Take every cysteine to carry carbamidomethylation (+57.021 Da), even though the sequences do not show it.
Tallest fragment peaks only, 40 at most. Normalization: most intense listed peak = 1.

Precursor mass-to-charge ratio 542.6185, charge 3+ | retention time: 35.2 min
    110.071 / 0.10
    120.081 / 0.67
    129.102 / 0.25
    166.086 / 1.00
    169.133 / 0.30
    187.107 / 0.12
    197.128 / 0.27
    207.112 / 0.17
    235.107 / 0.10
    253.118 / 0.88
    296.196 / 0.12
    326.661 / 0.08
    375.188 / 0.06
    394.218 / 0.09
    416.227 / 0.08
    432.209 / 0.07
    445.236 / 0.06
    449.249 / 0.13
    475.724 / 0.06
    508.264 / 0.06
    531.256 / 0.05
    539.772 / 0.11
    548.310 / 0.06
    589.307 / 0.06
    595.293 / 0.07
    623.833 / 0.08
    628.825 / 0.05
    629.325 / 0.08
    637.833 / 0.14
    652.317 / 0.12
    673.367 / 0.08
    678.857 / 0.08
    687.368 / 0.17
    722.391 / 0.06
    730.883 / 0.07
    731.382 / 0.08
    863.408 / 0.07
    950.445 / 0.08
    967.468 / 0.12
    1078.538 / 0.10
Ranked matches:
1. KQHNSGPNSKPVVSF (confidence 99%)
Modified residues: none; Precursor error: +0.9 ppm; Bonds covered: 11 of 14; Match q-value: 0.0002; Protein: Succinate--CoA ligase [ADP/GDP-forming] subunit alpha, mitochondrial (SUCLG1, P53597); Position in protein: 271-285; Measured neutral mass: 1624.834 Da; Stretches of unproven order: K1-H3, P11-V12
Peak annotations:
m/z 110.07: H immonium
m/z 120.08: b_2-H2O++
m/z 166.09: y_1
m/z 169.13: PV-CO internal
m/z 187.11: VS internal
m/z 197.13: PV internal
m/z 235.11: y_2-H2O
m/z 253.12: y_2
m/z 296.20: PVV internal
m/z 326.66: b_6++
m/z 375.19: b_7++
m/z 394.22: b_3
m/z 432.21: b_8++
m/z 475.72: b_9++
m/z 508.26: b_4
m/z 531.26: b_10-NH3++
m/z 539.77: b_10++
m/z 548.31: y_5
m/z 595.29: b_5
m/z 628.83: b_12-H2O++
m/z 629.33: b_12-NH3++
m/z 637.83: b_12++
m/z 652.32: b_6
m/z 678.86: b_13-NH3++
m/z 687.37: b_13++
m/z 730.88: b_14++
m/z 731.38: b_14++ isotope
m/z 863.41: b_8
m/z 950.45: b_9
m/z 1078.54: b_10

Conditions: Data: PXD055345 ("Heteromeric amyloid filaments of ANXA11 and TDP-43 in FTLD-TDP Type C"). organism=Homo sapiens. Experimental condition: material: prefrontal cortex, sarkosyl-insoluble filament extract; clinical group: FTLD-TDP type C; extract: sarkosyl-insoluble, chymotrypsin digest; fraction: 4. Digestion was done with chymotrypsin. Setup: Q Exactive Plus, HCD.